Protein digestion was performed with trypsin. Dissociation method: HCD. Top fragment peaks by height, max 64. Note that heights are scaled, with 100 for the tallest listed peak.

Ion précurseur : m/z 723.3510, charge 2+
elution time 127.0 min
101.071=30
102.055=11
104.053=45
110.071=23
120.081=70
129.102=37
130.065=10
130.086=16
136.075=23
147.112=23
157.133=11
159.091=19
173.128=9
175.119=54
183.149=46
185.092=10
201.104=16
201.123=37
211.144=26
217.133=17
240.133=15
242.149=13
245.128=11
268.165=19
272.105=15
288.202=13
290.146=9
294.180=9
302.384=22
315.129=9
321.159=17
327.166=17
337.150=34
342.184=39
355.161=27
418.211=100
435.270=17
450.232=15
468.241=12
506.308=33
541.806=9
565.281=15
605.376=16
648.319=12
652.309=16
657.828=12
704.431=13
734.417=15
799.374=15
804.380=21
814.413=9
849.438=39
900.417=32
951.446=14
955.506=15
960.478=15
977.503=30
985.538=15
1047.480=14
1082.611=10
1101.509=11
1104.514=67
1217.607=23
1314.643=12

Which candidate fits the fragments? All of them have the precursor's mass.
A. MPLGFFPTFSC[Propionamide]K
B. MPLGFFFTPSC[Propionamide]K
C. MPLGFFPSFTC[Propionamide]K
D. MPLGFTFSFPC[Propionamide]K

Best fit: D
b and y ions matched: 9 for A, 9 for B, 9 for C and 13 for D.

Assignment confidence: probable, 90%
Explained peaks:
104.053: imm(M)
120.081: imm(F)
129.102: y1-H2O
130.086: y1-NH3
147.112: y1
201.104: a2
268.165: internal PLG
321.159: y2
342.184: b3
418.211: y3
565.281: y4
652.309: y5
657.828: y11++
799.374: y6
900.417: y7
1047.480: y8
1104.514: y9
1217.607: y10
1314.643: y11